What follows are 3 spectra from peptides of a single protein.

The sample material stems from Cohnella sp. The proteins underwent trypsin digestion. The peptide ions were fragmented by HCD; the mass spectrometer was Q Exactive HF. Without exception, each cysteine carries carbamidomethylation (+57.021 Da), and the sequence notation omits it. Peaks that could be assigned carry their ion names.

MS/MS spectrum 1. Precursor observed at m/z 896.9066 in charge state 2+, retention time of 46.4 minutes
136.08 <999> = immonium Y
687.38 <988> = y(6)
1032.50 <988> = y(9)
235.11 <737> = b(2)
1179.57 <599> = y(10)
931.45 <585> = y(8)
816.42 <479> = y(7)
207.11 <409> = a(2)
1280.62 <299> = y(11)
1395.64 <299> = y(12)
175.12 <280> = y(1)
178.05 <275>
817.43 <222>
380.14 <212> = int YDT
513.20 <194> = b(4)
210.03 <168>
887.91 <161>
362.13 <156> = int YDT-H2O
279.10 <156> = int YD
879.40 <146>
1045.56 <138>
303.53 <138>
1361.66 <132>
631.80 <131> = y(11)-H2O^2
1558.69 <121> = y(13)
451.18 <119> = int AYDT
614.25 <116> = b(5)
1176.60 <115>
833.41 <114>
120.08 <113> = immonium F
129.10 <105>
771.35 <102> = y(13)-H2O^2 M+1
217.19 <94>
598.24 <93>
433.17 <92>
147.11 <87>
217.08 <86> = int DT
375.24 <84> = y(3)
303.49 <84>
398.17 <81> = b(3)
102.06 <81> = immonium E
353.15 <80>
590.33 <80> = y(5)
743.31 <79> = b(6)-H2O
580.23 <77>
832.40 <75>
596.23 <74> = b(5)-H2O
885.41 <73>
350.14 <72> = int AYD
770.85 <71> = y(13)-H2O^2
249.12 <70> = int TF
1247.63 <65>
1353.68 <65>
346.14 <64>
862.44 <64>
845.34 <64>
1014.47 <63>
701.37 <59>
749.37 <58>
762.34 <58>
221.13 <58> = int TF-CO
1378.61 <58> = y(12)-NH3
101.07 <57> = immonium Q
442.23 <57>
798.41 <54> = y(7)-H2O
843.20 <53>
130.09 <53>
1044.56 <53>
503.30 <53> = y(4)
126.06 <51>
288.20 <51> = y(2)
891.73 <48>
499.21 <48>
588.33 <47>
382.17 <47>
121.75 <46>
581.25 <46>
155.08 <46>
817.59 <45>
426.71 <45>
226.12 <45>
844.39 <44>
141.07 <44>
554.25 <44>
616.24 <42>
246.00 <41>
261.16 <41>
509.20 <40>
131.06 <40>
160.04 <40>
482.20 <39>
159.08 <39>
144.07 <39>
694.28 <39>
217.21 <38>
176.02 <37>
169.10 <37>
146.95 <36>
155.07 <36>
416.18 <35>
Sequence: YAYDTFTDEPSQSLR
Reliability: 99%

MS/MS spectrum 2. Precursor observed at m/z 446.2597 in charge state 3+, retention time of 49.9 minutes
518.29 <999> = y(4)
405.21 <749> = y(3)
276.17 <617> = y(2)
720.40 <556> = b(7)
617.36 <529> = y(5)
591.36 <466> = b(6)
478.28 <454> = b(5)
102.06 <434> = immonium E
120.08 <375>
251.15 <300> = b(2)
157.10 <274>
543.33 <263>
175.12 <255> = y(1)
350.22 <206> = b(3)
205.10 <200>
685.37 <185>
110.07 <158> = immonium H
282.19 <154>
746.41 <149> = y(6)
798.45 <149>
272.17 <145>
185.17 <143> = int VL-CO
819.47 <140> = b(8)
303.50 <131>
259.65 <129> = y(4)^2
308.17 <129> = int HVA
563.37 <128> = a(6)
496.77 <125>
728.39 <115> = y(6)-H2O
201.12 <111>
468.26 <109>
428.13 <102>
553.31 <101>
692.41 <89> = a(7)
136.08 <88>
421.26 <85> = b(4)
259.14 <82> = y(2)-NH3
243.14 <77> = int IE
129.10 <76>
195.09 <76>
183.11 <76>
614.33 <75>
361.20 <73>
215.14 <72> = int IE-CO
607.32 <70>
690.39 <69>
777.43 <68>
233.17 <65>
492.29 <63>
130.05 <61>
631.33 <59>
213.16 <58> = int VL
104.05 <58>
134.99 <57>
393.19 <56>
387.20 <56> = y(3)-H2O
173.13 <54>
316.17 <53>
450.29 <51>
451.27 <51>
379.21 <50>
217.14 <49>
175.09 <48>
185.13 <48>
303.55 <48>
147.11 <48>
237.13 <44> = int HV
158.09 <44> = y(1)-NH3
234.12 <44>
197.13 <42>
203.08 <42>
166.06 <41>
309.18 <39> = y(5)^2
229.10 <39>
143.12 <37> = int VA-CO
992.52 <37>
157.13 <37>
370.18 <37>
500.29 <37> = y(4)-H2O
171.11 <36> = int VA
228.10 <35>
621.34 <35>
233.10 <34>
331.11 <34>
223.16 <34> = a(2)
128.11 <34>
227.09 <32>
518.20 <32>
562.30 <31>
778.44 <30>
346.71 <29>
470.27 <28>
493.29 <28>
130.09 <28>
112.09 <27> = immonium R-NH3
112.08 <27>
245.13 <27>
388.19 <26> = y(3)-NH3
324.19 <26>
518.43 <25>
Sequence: LHVAGIEVLETR
Reliability: 99%

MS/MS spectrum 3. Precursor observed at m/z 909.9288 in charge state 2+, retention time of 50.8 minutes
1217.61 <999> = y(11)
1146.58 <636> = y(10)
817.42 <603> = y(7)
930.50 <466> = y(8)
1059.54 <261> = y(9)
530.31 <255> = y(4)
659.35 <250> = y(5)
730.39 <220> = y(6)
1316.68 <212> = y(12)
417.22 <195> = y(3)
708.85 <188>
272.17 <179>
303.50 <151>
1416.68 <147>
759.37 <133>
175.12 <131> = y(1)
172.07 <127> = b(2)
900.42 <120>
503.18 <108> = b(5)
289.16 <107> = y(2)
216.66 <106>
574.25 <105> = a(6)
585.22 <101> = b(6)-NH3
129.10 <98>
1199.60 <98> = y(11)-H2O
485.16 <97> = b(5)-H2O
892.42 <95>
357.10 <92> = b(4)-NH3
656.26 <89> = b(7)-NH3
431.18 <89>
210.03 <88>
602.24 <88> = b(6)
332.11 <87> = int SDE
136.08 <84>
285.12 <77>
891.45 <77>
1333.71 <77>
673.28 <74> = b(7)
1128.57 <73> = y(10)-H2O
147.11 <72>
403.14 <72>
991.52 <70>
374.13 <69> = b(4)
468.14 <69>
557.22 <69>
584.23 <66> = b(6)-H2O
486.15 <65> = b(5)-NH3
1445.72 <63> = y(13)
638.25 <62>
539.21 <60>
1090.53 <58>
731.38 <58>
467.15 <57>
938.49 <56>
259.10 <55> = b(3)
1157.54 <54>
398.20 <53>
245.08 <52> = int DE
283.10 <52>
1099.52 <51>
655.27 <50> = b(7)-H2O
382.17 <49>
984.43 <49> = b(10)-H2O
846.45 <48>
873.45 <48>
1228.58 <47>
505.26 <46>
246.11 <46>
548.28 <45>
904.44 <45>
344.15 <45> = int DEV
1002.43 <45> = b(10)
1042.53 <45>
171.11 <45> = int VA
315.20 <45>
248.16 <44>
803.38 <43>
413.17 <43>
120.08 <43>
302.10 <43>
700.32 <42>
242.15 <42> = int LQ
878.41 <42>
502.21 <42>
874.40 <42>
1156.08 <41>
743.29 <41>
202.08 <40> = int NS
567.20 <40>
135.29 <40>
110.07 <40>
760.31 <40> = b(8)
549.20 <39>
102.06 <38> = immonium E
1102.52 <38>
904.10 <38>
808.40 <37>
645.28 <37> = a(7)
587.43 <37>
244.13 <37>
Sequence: GNSDEVASELSAELQNR
Reliability: 99%

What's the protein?
SPFH domain-containing protein (KB449_07870, A0ABT6TFZ3, Cohnella hashimotonis).

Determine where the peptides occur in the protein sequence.
YAYDTFTDEPSQSLR (162-176), GNSDEVASELSAELQNR (177-193), LHVAGIEVLETR (194-205).

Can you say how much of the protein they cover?
Residues covered: 44; residues in the protein: 290; coverage: 15%.